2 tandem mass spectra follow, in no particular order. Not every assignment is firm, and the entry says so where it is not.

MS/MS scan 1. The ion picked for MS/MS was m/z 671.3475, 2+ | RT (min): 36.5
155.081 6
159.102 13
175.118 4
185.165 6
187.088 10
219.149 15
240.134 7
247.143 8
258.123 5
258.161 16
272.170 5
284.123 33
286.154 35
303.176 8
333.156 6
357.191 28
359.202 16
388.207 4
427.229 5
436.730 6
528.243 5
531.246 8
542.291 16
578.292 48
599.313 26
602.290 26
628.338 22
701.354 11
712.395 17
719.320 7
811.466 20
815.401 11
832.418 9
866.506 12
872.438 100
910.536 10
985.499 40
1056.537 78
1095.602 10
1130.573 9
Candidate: VWALGNVAGDSPR
Estimated probability: 0.99
Runners-up: n/a
Measured neutral mass: 1340.680 Da
Ions assigned: {"y1+": 175.118, "y2+": 272.170, "y3+": 359.202, "y5+": 531.246, "y6+": 602.290, "y7+": 701.354, "y8+": 815.401, "y10+": 985.499, "y11+": 1056.537, "b2+": 286.154, "b3+": 357.191, "a2+": 258.161, "internal-WA": 258.123}

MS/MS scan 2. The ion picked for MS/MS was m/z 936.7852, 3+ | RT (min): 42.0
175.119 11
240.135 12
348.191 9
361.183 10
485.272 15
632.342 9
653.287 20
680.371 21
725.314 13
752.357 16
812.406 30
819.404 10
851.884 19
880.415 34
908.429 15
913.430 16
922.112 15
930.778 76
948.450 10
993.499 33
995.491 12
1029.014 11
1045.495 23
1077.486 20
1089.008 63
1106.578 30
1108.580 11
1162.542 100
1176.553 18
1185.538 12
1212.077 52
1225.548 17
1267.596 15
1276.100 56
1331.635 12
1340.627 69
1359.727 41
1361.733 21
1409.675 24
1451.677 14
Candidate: no reliable match
Measured neutral mass: 2807.334 Da

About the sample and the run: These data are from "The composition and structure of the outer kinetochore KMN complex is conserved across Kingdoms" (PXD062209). Species of origin: Arabidopsis thaliana. The sample: material: cell suspension culture; extract: GSrhino affinity purification, on-bead digest. Proteolytic enzyme: trypsin. Acquired on Q Exactive.